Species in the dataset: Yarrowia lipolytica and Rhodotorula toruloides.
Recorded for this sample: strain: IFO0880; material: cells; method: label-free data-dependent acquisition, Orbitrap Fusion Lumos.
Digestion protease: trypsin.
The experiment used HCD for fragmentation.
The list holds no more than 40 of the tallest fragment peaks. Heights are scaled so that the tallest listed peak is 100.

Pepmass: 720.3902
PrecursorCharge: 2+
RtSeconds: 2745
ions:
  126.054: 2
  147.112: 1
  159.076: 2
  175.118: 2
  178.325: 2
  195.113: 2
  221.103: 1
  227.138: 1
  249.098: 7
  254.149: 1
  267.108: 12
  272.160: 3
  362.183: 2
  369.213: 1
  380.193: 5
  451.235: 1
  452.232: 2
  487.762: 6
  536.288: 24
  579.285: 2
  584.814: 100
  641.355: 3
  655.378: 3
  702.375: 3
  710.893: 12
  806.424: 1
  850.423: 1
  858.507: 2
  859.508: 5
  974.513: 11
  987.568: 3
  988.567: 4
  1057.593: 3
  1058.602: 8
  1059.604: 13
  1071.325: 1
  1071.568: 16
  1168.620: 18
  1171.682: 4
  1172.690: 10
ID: SALPPPASETGLTAK 99%
Elemental formula: C63H106N16O22
Calculated monoisotopic mass: 1438.7668 Da
Precursor error: -0.6 ppm
Share of listed intensity explained: 63%
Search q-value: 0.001
Neutral mass: 1438.766 Da
Assigned peaks: y1 (147.11), b2 (159.08), PP internal (195.11), b3-H2O (254.15), b3 (272.16), b4 (369.21), y10++ (487.76), y11++ (536.29), y12++ (584.81), y13++ (641.36), y8 (806.42), b9 (850.42), y10 (974.51), y11 (1071.57), y12 (1168.62)